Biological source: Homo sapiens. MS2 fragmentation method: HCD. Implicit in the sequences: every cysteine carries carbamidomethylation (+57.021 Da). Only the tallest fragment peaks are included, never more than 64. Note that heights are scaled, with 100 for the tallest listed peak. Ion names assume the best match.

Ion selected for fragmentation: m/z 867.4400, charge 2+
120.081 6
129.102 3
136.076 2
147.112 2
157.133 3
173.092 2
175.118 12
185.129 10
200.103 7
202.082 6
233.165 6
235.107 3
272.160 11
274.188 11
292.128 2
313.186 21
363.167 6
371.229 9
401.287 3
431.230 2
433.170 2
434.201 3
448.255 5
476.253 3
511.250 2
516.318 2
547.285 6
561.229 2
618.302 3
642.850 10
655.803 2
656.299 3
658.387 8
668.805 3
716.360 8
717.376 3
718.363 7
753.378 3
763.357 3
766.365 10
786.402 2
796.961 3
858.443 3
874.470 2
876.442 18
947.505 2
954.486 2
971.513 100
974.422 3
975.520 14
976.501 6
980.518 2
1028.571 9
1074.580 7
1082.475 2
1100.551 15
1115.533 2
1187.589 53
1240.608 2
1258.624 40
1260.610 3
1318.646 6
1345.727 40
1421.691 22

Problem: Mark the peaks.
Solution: {"175.118": "y1", "401.287": "y3", "658.387": "y5", "874.470": "y7", "971.513": "y8", "1100.551": "y9", "1187.589": "y10", "1258.624": "y11", "1421.691": "y12", "185.129": "b2", "313.186": "b3", "476.253": "b4", "547.285": "b5", "763.357": "b7", "954.486": "y8-NH3", "1240.608": "y11-H2O", "766.365": "y13-H2O^2", "157.133": "a2", "448.255": "a4", "858.443": "prec-H2O^2", "200.103": "int(AQ)", "235.107": "int(YA)", "292.128": "int(QY)", "363.167": "int(AQY)", "434.201": "int(AQYA)", "136.076": "imm. Y"}

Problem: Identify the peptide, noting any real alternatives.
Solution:
1) LAQYASEPSEQELLR 0.99

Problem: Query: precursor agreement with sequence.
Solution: The theoretical m/z is 867.4389, which gives an error of +1.3 ppm.

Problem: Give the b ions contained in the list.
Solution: b2, b3, b4, b5 and b7.